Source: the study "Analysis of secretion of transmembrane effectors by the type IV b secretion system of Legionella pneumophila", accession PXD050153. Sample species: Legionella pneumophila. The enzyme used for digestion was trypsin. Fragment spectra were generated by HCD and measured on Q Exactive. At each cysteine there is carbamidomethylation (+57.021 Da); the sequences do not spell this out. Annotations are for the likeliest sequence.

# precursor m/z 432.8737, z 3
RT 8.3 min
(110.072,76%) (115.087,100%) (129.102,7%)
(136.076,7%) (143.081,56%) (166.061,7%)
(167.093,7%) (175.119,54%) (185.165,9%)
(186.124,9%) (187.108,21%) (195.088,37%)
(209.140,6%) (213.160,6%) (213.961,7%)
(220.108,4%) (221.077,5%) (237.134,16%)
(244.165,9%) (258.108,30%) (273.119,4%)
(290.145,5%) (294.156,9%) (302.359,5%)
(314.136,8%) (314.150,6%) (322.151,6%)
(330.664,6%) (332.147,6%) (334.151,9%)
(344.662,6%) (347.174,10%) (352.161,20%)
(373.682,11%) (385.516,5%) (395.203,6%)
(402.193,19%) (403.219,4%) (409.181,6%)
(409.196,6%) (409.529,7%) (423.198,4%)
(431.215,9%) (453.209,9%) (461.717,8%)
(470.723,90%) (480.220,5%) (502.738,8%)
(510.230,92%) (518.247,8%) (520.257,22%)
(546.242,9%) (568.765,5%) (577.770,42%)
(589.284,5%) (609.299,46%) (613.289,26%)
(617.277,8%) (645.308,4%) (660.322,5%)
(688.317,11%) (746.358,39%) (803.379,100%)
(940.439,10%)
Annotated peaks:
ion	m/z
imm. H	110.072
a2	115.087
imm. Y	136.076
b2	143.081
internal HG-CO	167.093
y1	175.119
internal HG	195.088
internal VH-CO	209.140
internal VH	237.134
b3	258.108
y2-NH3	273.119
y2	290.145
internal VHG	294.156
internal HGH	332.147
b7(2+)	344.662
y9(3+)	347.174
internal DVH	352.161
y6(2+)	373.682
y10(3+)	385.516
y7(2+)	402.193
internal DVHG	409.181
y11(3+)	409.196
y11(3+) isotope	409.529
internal ADVH	423.198
internal VHGH	431.215
y3	453.209
y8-H2O(2+)	461.717
y8(2+)	470.723
y4	510.230
y9(2+)	520.257
y10-H2O(2+)	568.765
y10(2+)	577.770
y5	609.299
y11(2+)	613.289
a7	660.322
b7	688.317
y6	746.358
y7	803.379
y8	940.439
Likeliest peptide: AADVHGHVGYDR
Probability: 99%
PTMs: none
Intensity explained: 85%
Bond coverage: 11 of 11
Protein: UPF0422 protein lpg2959 (lpg2959, Q5ZRC3)
Location: 390-401
Organism: Legionella pneumophila
Order not shown by the fragments: none